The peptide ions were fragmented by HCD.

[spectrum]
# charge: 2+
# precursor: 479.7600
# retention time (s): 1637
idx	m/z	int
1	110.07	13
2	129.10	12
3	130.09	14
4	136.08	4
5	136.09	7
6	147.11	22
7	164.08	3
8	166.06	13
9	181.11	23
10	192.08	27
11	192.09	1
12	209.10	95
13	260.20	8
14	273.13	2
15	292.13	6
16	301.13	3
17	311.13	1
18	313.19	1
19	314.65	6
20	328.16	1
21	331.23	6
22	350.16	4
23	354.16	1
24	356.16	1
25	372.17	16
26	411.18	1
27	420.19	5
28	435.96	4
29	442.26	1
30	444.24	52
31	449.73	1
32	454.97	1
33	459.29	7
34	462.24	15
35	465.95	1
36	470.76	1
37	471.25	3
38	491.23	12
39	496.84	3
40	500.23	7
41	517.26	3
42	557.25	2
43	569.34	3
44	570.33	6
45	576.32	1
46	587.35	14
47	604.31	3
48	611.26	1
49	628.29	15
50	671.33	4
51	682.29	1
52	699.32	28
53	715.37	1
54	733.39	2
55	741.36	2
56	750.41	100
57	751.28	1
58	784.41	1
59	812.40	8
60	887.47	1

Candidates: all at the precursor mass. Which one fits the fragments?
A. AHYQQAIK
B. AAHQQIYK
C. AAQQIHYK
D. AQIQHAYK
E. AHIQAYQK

Best fit: A
The b and y ions that match come to 16 for A, 4 for B, 4 for C, 5 for D and 6 for E.

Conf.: very strong
Labelled peaks:
147.11 y1 +K
260.20 y2 +I
331.23 y3 +A
459.29 y4 +Q
587.35 y5 +Q
750.41 y6 +Y
887.47 y7 +H
444.24 y7(2+)
209.10 b2 +AH
372.17 b3 +Y
500.23 b4 +Q
628.29 b5 +Q
314.65 b5(2+)
699.32 b6 +A
350.16 b6(2+)
812.40 b7 +I
129.10 y1-H2O
130.09 y1-NH3
442.26 y4-NH3
570.33 y5-NH3
733.39 y6-NH3
354.16 b3-H2O
611.26 b5-NH3
682.29 b6-NH3
181.11 a2
671.33 a6
784.41 a7
470.76 parent-H2O(2+)
471.25 parent-NH3(2+)
273.13 int. HY-CO
292.13 int. YQ
301.13 int. HY
313.19 int. QAI
328.16 int. QQA
420.19 int. YQQ
491.23 int. YQQA
557.25 int. HYQQ
110.07 imm(H)
136.08 imm(Y)